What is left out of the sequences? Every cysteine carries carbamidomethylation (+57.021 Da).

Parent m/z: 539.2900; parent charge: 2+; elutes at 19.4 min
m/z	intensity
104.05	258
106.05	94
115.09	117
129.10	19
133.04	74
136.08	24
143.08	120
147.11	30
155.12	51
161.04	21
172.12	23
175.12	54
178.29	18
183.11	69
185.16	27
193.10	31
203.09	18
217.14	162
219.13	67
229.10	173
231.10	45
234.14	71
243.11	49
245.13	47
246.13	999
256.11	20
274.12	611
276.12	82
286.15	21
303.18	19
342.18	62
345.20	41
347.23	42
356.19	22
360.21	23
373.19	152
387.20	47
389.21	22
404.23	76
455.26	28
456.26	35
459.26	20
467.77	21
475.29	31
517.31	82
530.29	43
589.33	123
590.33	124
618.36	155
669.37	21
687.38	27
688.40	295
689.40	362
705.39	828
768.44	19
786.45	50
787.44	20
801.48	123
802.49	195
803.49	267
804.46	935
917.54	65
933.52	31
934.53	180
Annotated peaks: y1 +R = 175.12; y2 +Q = 303.18; y3 +T = 404.23; y4 +L = 517.31; y5 +T = 618.36; y6 +S = 705.39; y7 +V = 804.46; y8 +L = 917.54; b2 +CL = 274.12; b3 +V = 373.19; y2-NH3 = 286.15; y3-NH3 = 387.20; y6-H2O = 687.38; y7-H2O = 786.45; y7-NH3 = 787.44; b2-H2O = 256.11; a1 = 133.04; a2 = 246.13; a3 = 345.20; prec-H2O(2+) = 530.29
Top candidate: CLVSTLTQR, probability 0.99
Monoisotopic mass: 1076.5648 Da; Error: +0.6 ppm; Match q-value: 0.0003; Protein match: DNA replication complex GINS protein PSF3 (psf-3, Q9BL54); Species: Caenorhabditis elegans; Measured neutral mass: 1076.565 Da
Looks chimeric with: AAMIVNQLSK (2+), giving b2 = 143.08; y1 = 147.11; y2 = 234.14; y3 = 347.23; y4 = 475.29; y5 = 589.33; y6 = 688.40; y7 = 801.48

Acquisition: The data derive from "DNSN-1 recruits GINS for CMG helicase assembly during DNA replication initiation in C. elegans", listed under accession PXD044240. The sample derives from Caenorhabditis elegans. Sample details: material: embryo extract; extract: immunoprecipitation of GFP- or TAP-tagged protein. Digested with trypsin. Acquired on Q Exactive.